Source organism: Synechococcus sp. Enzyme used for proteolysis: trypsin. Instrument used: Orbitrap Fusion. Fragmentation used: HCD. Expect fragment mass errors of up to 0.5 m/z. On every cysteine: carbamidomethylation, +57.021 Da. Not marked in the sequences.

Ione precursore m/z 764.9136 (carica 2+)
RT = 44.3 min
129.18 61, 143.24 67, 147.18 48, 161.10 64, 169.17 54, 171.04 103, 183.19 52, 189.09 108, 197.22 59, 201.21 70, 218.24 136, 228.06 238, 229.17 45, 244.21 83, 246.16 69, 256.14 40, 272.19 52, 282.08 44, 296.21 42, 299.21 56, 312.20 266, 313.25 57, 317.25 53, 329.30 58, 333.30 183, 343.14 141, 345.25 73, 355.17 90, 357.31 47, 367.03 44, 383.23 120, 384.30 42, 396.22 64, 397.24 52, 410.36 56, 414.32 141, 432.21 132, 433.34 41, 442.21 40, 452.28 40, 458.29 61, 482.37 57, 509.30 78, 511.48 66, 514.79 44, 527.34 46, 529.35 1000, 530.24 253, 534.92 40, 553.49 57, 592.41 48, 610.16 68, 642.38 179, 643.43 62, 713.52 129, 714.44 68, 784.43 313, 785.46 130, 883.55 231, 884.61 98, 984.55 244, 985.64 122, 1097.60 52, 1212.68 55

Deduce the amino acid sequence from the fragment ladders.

For the precursor at m/z 764.9136 in charge state 2+, the neutral mass is 1527.813 Da.

y ladder (C-terminus first), start = water + proton (19.018):
y1 147.18: +128.16 = K/Q
y2 218.24: +71.06 = A
y3 333.30: +115.06 = D
y5 529.35: +196.05 = maybe P + V; order not shown
y6 642.38: +113.03 = L/I
y7 713.52: +71.14 = A
y8 784.43: +70.91 = A
y9 883.55: +99.12 = V
y10 984.55: +101.00 = T
y12 1212.68: +228.13 = maybe D + L/I, or E + V, or M + P, or N + N; order not shown
Gap between the last y ion and the whole peptide (MH+): 316.14 = maybe C(+57.02) + R; order not shown

The b ladder begins at 1.007 (a proton) and is read from the N-terminus:
b2 189.09: +188.08 = maybe G + M, or S + T; order not shown
b3 246.16: +57.07 = G
b4 317.25: +71.09 = A

Sequence with mass gaps: <gap 188.08>GA<gap 228.13>TVAAL<gap 196.05>DA(K/Q). Each L may be isoleucine.

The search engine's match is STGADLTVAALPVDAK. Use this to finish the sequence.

188.08 = ST (calculated 188.080)
228.13 = DL (calculated 228.111)
196.05 = PV (calculated 196.121)
Whole peptide: calculated 1527.814 Da, measured 1527.813.

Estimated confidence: near certain
Matched peaks: 129.18 -> y1-H2O, 147.18 -> y1, 161.10 -> a2, 171.04 -> b2-H2O, 189.09 -> b2, 201.21 -> y2-NH3, 218.24 -> y2, 228.06 -> b3-H2O, 246.16 -> b3, 299.21 -> b4-H2O, 317.25 -> b4, 333.30 -> y3, 414.32 -> y4-H2O or b5-H2O, 432.21 -> b5 or y4, 527.34 -> b6-H2O, 529.35 -> y5, 530.24 -> y5+i, 642.38 -> y6, 643.43 -> y6+i, 713.52 -> y7, 714.44 -> y7+i, 784.43 -> y8, 785.46 -> y8+i, 883.55 -> y9, 884.61 -> y9+i, 984.55 -> y10, 985.64 -> y10+i, 1212.68 -> y12